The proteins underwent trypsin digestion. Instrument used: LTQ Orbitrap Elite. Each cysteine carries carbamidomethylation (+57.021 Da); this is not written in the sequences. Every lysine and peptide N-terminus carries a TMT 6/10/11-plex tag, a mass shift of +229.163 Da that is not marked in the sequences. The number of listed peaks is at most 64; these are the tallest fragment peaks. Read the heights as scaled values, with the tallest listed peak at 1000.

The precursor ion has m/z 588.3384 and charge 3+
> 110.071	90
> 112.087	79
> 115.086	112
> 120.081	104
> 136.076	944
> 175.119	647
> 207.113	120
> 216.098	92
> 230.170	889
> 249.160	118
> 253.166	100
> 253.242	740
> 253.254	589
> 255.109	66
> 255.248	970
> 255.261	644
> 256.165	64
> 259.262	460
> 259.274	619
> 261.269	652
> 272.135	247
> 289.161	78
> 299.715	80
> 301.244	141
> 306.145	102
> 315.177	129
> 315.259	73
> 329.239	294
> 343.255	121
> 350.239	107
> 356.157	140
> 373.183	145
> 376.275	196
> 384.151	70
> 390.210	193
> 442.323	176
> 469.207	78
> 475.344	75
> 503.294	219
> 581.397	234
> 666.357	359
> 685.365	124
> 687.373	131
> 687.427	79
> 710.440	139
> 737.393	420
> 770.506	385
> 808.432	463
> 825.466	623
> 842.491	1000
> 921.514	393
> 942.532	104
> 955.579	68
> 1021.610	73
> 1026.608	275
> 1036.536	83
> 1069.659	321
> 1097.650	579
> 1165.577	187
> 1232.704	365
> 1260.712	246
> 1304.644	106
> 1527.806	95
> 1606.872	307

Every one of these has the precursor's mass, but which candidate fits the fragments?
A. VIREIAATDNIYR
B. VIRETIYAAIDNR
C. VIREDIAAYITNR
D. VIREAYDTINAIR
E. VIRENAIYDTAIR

C fits best. Series b and y, matched ions: 6 for A, 7 for B, 18 for C, 7 for D and 6 for E.

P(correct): 99%
Fragment ions:
- 842.491: b5
- 136.076: Imm-Y
- 230.170: intact tag
- 175.119: y1
- 825.466: b5-NH3
- 1097.650: b8
- 808.432: y7
- 737.393: y6
- 921.514: y8
- 666.357: y5
- 1069.659: a8
- 329.239: b1
- 1026.608: b7
- 272.135: y2-NH3
- 1260.712: b9
- 581.397: b3-NH3
- 503.294: y4
- 390.210: y3
- 1165.577: y10
- 442.323: b2
- 373.183: y3-NH3
- 301.244: a1
- 710.440: b4-NH3
- 306.145: int(AAY)
- 216.098: int(TN)
- 1036.536: y9
- 299.715: b3²⁺
- 112.087: Imm-R-NH3
- 289.161: y2
- 955.579: b6
- 256.165: int(IAA)